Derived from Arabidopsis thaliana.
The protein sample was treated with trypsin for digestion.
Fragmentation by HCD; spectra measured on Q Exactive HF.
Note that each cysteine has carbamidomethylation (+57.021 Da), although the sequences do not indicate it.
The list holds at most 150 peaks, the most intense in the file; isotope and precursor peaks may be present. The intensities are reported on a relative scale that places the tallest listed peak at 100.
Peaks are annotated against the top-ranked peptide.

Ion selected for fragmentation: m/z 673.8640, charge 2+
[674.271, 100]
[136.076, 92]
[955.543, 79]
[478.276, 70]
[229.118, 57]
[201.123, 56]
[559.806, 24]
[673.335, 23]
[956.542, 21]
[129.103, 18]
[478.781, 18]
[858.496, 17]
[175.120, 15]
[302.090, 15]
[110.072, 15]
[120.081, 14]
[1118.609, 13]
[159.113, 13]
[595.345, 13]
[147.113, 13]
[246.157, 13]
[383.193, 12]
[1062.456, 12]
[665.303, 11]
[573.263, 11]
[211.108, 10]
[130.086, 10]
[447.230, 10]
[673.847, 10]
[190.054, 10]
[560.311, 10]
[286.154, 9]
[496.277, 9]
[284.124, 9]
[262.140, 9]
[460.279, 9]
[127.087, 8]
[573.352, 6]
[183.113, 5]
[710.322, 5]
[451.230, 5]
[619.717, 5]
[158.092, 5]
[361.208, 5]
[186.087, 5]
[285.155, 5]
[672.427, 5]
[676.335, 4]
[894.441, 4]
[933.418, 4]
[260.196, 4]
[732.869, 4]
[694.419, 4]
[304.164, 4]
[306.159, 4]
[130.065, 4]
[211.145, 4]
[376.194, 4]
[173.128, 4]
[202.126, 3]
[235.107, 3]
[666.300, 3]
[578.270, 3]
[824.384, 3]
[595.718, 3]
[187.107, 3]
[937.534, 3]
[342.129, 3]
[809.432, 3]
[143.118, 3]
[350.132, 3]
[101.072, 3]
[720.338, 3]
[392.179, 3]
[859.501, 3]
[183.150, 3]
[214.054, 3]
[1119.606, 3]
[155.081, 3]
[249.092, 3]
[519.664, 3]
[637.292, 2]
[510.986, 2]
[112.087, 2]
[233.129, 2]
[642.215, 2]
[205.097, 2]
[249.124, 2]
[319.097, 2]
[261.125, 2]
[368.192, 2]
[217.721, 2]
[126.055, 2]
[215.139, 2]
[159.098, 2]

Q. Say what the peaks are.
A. 147.113 y1, 262.140 y2, 361.208 y3, 460.279 y4, 573.352 y5, 858.496 y8, 955.543 y9, 478.276 y9²⁺, 1118.609 y10, 559.806 y10²⁺, 229.118 b2, 392.179 b3, 129.103 y1-H2O, 130.086 y1-NH3, 937.534 y9-H2O, 211.108 b2-H2O, 201.123 a2, 127.087 int(PG-CO), 155.081 int(PG), 233.129 int(YP-CO), 261.125 int(YP), 284.124 int(PGE), 383.193 int(PGEV), 496.277 int(PGEVL), 595.345 int(PGEVLV), 136.076 Imm-Y, 202.126 a2 13C, 478.781 y9²⁺ 13C, 560.311 y10²⁺ 13C, 859.501 y8 13C, 956.542 y9 13C, 1119.606 y10 13C

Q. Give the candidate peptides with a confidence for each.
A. EVYPGEVLVVDK [firm]